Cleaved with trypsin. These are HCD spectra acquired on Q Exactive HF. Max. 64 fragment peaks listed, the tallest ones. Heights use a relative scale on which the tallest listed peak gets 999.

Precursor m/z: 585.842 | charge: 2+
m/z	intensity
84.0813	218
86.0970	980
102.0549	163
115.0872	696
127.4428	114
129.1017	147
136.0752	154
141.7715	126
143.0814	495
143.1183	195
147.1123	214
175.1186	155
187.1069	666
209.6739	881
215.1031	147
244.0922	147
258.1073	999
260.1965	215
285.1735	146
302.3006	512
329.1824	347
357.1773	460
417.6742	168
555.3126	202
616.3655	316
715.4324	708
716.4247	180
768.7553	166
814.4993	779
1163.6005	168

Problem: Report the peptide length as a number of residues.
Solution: Peptide length = 11 residues.

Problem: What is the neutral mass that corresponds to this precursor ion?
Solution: 1169.669 Da, from (m/z − 1.00728) × 2.

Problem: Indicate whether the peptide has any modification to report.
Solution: No modification to report.

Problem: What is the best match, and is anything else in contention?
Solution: AADVVVNEILK (confidence 99%)

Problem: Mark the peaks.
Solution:
- immonium K-NH3, 84.0813
- immonium L/I, 86.0970
- immonium E, 102.0549
- a2, 115.0872
- y1-H2O, 129.1017
- b2, 143.0814
- y1, 147.1123
- internal DV-CO, 187.1069
- internal DV, 215.1031
- internal NE, 244.0922
- b3, 258.1073
- y2, 260.1965
- a4, 329.1824
- b4, 357.1773
- b6, 555.3126
- y5, 616.3655
- y6, 715.4324
- y7, 814.4993

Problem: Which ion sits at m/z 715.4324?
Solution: For m/z 715.4324, the assignment is y6: the last 6 residues (VNEILK), charge 1+.

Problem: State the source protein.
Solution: Protoheme IX farnesyltransferase, mitochondrial (G6F51_002438, A0A9P6YK01, Rhizopus oryzae), residues 54 to 64 (shared; other genes: 1).